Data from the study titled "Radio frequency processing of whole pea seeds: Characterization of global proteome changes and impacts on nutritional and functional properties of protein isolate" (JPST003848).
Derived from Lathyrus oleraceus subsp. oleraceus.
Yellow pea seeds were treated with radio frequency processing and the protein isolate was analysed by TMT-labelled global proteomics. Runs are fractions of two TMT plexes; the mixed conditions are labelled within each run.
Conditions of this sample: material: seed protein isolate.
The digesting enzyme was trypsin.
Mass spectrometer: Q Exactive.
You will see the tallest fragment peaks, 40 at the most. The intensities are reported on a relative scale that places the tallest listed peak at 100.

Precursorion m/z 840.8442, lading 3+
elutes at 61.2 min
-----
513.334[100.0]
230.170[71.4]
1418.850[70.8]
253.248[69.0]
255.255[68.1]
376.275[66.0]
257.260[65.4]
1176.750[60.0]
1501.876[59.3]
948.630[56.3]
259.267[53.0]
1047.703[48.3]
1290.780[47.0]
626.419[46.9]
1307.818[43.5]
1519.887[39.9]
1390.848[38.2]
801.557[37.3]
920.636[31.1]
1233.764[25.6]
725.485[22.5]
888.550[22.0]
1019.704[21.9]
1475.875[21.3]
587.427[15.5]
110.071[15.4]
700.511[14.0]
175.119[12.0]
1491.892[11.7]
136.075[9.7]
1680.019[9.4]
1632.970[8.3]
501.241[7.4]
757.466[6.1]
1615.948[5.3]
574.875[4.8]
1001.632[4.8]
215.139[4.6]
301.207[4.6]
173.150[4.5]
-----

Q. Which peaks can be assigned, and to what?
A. 110.071 imm. H, 136.075 imm. Y, 215.139 internal LT, 230.170 intact tag, 376.275 y1, 513.334 y2, 587.427 b1, 626.419 y3, 700.511 b2, 725.485 y4, 801.557 b3, 888.550 y5, 920.636 a4, 948.630 b4, 1001.632 y6, 1019.704 a5, 1047.703 b5, 1233.764 b7, 1290.780 b8, 1390.848 a9, 1418.850 b9, 1491.892 a10, 1501.876 b10-H2O, 1519.887 b10, 1615.948 b11-NH3, 1632.970 b11

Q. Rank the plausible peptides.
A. [+229.1629]-K[+229.1629]LTFVEGGQTLYVLHK[+229.1629], 99%

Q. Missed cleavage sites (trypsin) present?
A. Yes: after K1 (1 in all).